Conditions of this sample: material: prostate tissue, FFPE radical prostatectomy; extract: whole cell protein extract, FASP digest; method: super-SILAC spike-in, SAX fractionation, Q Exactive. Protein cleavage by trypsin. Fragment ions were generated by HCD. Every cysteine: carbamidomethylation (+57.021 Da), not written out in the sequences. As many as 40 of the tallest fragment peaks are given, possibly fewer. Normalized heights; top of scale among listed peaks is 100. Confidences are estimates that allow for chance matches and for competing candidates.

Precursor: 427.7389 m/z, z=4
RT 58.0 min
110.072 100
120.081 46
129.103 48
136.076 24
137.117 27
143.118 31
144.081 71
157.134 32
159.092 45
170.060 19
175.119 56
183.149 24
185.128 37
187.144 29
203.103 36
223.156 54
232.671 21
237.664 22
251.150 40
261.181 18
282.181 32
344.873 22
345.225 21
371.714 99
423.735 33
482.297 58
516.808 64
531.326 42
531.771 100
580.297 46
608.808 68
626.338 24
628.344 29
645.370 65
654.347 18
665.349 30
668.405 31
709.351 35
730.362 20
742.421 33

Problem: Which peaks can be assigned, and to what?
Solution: immonium H at 110.072, immonium W at 159.092, y1 at 175.119, a2 at 223.156, b4-H2O++ at 237.664, b2 at 251.150, y6++ at 423.735, y8++ at 531.771, y9++ at 580.297, y10++ at 608.808, y11++ at 665.349, y5-NH3 at 730.362

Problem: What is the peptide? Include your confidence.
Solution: HIKLGPSEVWRTER, probability 0.99